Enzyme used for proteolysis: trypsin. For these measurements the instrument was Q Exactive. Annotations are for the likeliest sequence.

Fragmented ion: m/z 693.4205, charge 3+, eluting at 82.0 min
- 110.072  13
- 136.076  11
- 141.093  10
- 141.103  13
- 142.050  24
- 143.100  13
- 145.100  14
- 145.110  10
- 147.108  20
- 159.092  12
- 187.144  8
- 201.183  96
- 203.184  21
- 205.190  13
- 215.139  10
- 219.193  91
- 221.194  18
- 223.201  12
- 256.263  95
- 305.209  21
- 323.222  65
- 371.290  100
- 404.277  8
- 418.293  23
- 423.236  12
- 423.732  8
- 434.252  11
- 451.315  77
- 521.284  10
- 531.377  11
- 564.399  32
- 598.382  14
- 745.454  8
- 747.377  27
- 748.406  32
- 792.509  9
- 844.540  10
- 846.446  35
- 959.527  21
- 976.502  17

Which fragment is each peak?
451.315 = y1, 564.399 = y2, 792.509 = y4, 434.252 = b1, 521.284 = b2, 747.377 = b4, 846.446 = b5, 959.527 = b6, 305.209 = intact tag

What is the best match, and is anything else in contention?
(itraq8)-ESPEVLLTLDILK(itraq8), confident, 99%

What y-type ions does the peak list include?
y1, y2 and y4.